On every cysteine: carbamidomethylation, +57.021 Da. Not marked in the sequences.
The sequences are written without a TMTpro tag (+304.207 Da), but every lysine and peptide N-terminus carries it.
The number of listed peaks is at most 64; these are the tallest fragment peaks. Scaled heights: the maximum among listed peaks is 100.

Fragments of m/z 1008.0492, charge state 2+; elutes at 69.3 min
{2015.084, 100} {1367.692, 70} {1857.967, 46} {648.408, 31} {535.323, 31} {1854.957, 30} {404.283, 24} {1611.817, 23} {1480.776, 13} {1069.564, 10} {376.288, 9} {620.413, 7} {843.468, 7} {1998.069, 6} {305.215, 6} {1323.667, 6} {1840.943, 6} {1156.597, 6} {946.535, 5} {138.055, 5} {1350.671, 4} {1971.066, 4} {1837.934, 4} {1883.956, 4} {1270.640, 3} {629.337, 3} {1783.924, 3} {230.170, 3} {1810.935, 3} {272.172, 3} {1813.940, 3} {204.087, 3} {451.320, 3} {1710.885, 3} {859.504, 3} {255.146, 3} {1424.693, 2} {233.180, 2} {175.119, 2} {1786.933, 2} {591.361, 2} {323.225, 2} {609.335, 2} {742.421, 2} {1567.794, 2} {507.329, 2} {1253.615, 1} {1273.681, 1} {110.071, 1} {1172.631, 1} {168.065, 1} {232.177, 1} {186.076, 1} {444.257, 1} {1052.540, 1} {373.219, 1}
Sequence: VMLPNSPETLGQATPR
P(correct): 0.99
Runners-up: nothing close
Mods: only the fixed ones
Chemical formula: C81[13C]7H148N22[15N]2O27S
Mass error: -0.2 ppm
Bonds covered: 13 of 15
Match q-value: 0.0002
From protein: Elongation factor 1-delta (Eef1d, A0A8I6GJH3)
Residues: 441-456
Precursor neutral mass: 2014.084 Da
Fragment annotation:
{2015.084, 100} [precursor] {1367.692, 70} [y13] {1857.967, 46} [unassigned] {648.408, 31} [b3] {535.323, 31} [b2] {1854.957, 30} [unassigned] {404.283, 24} [b1] {1611.817, 23} [y15] {1480.776, 13} [y14] {1069.564, 10} [y10] {376.288, 9} [a1] {620.413, 7} [a3] {843.468, 7} [y8] {1998.069, 6} [unassigned] {305.215, 6} [whole tag] {1323.667, 6} [unassigned] {1840.943, 6} [unassigned] {1156.597, 6} [y11] {946.535, 5} [b6] {138.055, 5} [unassigned] {1350.671, 4} [y13-NH3] {1971.066, 4} [unassigned] {1837.934, 4} [unassigned] {1883.956, 4} [unassigned] {1270.640, 3} [y12] {629.337, 3} [y6] {1783.924, 3} [unassigned] {230.170, 3} [unassigned] {1810.935, 3} [unassigned] {272.172, 3} [y2] {1813.940, 3} [unassigned] {204.087, 3} [unassigned] {451.320, 3} [unassigned] {1710.885, 3} [unassigned] {859.504, 3} [b5] {255.146, 3} [y2-NH3] {1424.693, 2} [unassigned] {233.180, 2} [unassigned] {175.119, 2} [y1] {1786.933, 2} [unassigned] {591.361, 2} [unassigned] {323.225, 2} [unassigned] {609.335, 2} [unassigned] {742.421, 2} [y7] {1567.794, 2} [unassigned] {507.329, 2} [a2] {1253.615, 1} [y12-NH3] {1273.681, 1} [b9] {110.071, 1} [unassigned] {1172.631, 1} [b8] {168.065, 1} [unassigned] {232.177, 1} [unassigned] {186.076, 1} [unassigned] {444.257, 1} [y4] {1052.540, 1} [y10-NH3] {373.219, 1} [y3]

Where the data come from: The sample analysed here came from Rattus norvegicus. The sample: material: hippocampus; time: aged (70 weeks old at start); tmt mix: ethanol gavage and water gavage rats; fraction: 7. Digested with trypsin. The instrument in this experiment was Q Exactive HF.